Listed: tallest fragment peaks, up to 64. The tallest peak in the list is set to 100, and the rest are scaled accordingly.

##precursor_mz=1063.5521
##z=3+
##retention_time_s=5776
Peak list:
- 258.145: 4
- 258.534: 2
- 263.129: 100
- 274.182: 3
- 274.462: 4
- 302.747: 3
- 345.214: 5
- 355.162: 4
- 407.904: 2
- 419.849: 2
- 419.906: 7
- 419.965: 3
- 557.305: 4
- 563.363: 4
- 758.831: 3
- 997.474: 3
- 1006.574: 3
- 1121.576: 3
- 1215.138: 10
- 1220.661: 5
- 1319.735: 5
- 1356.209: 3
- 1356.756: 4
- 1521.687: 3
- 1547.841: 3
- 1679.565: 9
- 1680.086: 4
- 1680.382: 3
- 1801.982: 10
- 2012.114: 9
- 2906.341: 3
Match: TVGLC[Carbamidomethyl]GATPWEDLQIDIVVDTINDFRLK - 0.90
Chemical formula: C142H226N36O45S | Cleavages seen: 8 of 27 | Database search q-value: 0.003 | Protein match: Glutathione S-transferase S1 (GstS1, P41043) | Location: 120-147 | Species: Drosophila melanogaster | Precursor neutral mass: 3187.634 Da | Residues whose order the peaks leave open: T1-G3, L4-T8, P9-I15, D16-I17, T21-D24, F25-K28
Fragment matches: 563.363 (y4), 1006.574 (y8), 1121.576 (y9), 1220.661 (y10), 1319.735 (y11), 1547.841 (y13), 1215.138 (y20++), 258.145 (b3)

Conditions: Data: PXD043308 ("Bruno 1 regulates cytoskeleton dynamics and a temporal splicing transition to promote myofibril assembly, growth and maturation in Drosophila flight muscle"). The sample originates from Drosophila melanogaster. Peptides were generated by digestion with trypsin. Run on Q Exactive HF, fragmented with HCD.